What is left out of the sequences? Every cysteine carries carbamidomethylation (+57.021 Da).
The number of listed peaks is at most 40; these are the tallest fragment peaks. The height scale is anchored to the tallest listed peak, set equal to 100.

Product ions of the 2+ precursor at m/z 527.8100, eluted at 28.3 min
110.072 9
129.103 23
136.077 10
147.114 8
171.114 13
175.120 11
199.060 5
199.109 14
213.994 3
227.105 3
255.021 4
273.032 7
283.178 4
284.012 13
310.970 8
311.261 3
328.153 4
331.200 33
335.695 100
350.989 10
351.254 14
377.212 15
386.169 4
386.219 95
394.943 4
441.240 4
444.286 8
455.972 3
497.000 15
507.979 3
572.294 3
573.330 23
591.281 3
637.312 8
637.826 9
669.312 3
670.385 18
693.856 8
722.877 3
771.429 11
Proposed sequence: [+42.0106]-IKTPEIPSK
Estimated probability: 90%
Close rivals: none found
Molecular formula: C48H83N11O15
Calculated monoisotopic mass: 1053.6070 Da
Precursor error: -1.5 ppm
Explained intensity: 69%
Bond coverage: 6 of 8
Species: Homo sapiens
Observed mass: 1053.605 Da
Peak labels:
110.072 9 ?
129.103 23 y(1)-18
136.077 10 ?
147.114 8 y(1)
171.114 13 internal-TP-28
175.120 11 ?
199.060 5 ?
199.109 14 internal-TP
213.994 3 ?
227.105 3 internal-PE
255.021 4 ?
273.032 7 ?
283.178 4 ?
284.012 13 ?
310.970 8 ?
311.261 3 ?
328.153 4 internal-TPE
331.200 33 y(3)
335.695 100 y(6)^2
350.989 10 ?
351.254 14 ?
377.212 15 y(7)-18^2
386.169 4 ?
386.219 95 y(7)^2
394.943 4 ?
441.240 4 internal-TPEI
444.286 8 y(4)
455.972 3 ?
497.000 15 ?
507.979 3 ?
572.294 3 ?
573.330 23 y(5)
591.281 3 ?
637.312 8 ?
637.826 9 ?
669.312 3 ?
670.385 18 y(6)
693.856 8 ?
722.877 3 ?
771.429 11 y(7)

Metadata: The sample originates from Homo sapiens. The method of fragmentation was HCD.